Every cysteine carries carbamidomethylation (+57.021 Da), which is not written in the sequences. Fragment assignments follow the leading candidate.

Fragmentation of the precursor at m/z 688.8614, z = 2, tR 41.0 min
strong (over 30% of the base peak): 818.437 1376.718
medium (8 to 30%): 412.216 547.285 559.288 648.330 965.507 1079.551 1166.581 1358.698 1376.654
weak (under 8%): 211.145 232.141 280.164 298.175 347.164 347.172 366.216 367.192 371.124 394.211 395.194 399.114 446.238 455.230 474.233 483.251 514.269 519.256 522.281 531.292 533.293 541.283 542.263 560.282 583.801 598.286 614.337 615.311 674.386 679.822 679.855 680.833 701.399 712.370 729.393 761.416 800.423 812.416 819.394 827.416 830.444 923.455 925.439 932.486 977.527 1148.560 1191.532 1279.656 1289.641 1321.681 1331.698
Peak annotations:
ion	m/z
y2	232.141
y3	347.164
y4	446.238
y5	547.285
y6	648.330
y7	761.416
y8	818.437
y9	965.507
y9 2+	483.251
y10	1079.551
y11	1166.581
y11 2+	583.801
y12	1279.656
b2	211.145
b3	298.175
b4	412.216
b5	559.288
b7	729.393
b8	830.444
y8-H2O	800.423
y11-H2O	1148.560
b3-H2O	280.164
b4-H2O	394.211
b4-NH3	395.194
b5-H2O	541.283
b5-NH3	542.263
b7-NH3	712.370
a5	531.292
a7	701.399
p-H2O 2+	679.855
p	1376.718
Best hit: PLSNFGITTVDGR [confident]
Calculated monoisotopic mass: 1375.7096 Da; Error: -1.0 ppm; Backbone bonds with an ion: 11 of 12; Precursor neutral mass: 1375.708 Da; Peptide ends: one end was not made by the enzyme; Order not shown by the fragments: G12-R13

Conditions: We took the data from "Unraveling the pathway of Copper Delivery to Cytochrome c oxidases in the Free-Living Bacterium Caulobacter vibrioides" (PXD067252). Origin (species): Caulobacter vibrioides NA1000. The sample: strain: NA1000; material: whole cells. The peptides come from proteins digested with trypsin. The instrument in this experiment was timsTOF Pro.